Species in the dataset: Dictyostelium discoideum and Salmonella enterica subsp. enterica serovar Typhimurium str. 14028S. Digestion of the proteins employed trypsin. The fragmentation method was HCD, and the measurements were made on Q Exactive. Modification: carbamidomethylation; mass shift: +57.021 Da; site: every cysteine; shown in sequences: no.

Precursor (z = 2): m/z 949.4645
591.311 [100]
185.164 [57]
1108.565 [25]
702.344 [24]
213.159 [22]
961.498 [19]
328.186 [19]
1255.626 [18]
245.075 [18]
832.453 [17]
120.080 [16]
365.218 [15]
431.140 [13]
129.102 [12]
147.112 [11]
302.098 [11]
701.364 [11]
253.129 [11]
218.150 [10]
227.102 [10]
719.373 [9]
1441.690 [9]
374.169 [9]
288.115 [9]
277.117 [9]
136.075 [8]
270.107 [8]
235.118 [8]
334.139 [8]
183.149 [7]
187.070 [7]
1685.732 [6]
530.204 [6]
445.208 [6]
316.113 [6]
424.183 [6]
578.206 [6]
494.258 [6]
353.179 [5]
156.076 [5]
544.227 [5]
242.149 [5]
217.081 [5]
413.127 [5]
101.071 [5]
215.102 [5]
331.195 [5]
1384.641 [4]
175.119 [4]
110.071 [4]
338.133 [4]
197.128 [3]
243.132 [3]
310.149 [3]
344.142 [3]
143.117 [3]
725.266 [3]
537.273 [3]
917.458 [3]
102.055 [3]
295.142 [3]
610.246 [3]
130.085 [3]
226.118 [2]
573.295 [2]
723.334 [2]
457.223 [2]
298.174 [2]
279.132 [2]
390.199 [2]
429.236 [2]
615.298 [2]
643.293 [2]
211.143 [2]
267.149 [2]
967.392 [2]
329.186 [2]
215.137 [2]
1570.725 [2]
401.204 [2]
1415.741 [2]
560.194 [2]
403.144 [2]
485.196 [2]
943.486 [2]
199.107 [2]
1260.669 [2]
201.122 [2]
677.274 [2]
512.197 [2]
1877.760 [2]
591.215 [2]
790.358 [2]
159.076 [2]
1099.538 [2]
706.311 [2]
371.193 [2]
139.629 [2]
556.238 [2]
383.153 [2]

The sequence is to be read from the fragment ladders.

With m/z 949.4645 and charge 2+, the precursor has a neutral mass of 1896.914 Da.

y series read C-terminus first; origin at water plus a proton (19.018):
y1 147.112: +128.094 = K
y2 218.150: +71.038 = A
y3 365.218: +147.068 = F
y4 494.258: +129.040 = E
y5 591.311: +97.053 = P
y6 719.373: +128.062 = Q
y7 832.453: +113.080 = L/I
y8 961.498: +129.045 = E
y9 1108.565: +147.067 = F
y10 1255.626: +147.061 = F
y ion 1441.690: +186.064 = a gap consistent with W, or A + D, or E + G
y ion 1570.725: +129.035 = E
Beyond the last y ion, up to the whole peptide (MH+): 327.20 = a gap, left open

b series, N-terminal end first, starting from the mass of a proton (1.007):
b2 213.159: +212.152 = a gap consistent with L/I + V
b3 328.186: +115.027 = D
b4 457.223: +129.037 = E
b ion 643.293: +186.070 = a gap consistent with W, or A + D, or E + G
b ion 790.358: +147.065 = F

These steps get as far as [gap 212.152]DE[gap 186.070]FFELQPEFAK, leaving the gaps open. Read L as L or I.

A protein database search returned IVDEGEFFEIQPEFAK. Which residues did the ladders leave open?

- IV: calculated 212.152, observed 212.152
- GE: calculated 186.064, observed 186.070
The peptide's calculated mass is 1896.915 Da.

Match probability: 99%
Peak labels: 591.311 is y5 | 185.164 is a2 | 1108.565 is y9 | 702.344 is y6-NH3 | 213.159 is b2 | 961.498 is y8 | 328.186 is b3 | 1255.626 is y10 | 245.075 is internal-DE | 832.453 is y7 | 120.080 is imm. F | 365.218 is y3 | 431.140 is internal-DEGE | 129.102 is y1-H2O | 147.112 is y1 | 302.098 is internal-DEG | 701.364 is y6-H2O | 218.150 is y2 | 227.102 is internal-PE | 719.373 is y6 | 1441.690 is y12 | 374.169 is internal-PEF | 277.117 is internal-EF | 334.139 is internal-GEF | 187.070 is internal-EG | 445.208 is internal-PEFA | 316.113 is internal-EGE | 424.183 is internal-EFF | 494.258 is y4 | 353.179 is internal-EIQ-H2O | 242.149 is internal-IQ | 217.081 is internal-DE-CO | 101.071 is imm. Q | 215.102 is internal-VD | 243.132 is internal-EI | 344.142 is internal-VDE | 537.273 is internal-FFEI | 102.055 is imm. E | 295.142 is internal-FF | 130.085 is y1-NH3 | 226.118 is internal-QP | 573.295 is y5-H2O | 457.223 is b4 | 390.199 is internal-FEI | 429.236 is a4 | 615.298 is a6 | 643.293 is b6 | 267.149 is internal-FF-CO | 215.137 is internal-EI-CO | 1570.725 is y13 | 943.486 is y8-H2O | 199.107 is internal-PE-CO | 201.122 is y2-NH3 | 790.358 is b7 | 159.076 is internal-EG-CO | 371.193 is internal-EIQ